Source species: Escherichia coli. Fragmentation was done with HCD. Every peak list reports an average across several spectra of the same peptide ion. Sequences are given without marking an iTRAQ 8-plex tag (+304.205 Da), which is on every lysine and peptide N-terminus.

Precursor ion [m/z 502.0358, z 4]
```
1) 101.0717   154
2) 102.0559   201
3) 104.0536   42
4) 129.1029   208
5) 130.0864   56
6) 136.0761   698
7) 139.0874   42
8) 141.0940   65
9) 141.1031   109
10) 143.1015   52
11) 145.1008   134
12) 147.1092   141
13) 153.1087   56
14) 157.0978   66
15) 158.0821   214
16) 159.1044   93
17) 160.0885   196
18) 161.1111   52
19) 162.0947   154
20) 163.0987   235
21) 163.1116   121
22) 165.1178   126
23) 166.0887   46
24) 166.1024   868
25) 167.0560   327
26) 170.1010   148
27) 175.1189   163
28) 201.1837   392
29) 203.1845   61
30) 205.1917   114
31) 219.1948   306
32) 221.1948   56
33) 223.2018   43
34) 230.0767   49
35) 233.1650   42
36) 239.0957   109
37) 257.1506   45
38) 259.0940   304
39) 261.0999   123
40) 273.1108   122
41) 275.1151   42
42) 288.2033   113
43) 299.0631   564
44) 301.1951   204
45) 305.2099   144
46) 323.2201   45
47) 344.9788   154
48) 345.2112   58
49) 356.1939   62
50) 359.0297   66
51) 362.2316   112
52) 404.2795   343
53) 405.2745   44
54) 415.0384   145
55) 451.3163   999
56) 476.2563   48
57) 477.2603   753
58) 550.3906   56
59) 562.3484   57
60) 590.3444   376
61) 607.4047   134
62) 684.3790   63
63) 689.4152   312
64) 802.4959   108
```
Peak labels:
* 451.3163 = y1 +K
* 550.3906 = y2 +V
* 607.4047 = y3 +G
* 362.2316 = b1 +G
* 477.2603 = b2 +D
* 590.3444 = b3 +I
* 689.4152 = b4 +V
* 802.4959 = b5 +I
* 562.3484 = a3
* 136.0761 = imm. Y
* 305.2099 = cleaved tag
Hits:
* GDIVIFNDGYGVK: 99%
Modifications: only the fixed ones | Protein match: Co-chaperonin GroES (groES, P0A6F9) | Location: 62-74 | Residues whose order the peaks leave open: F6-Y10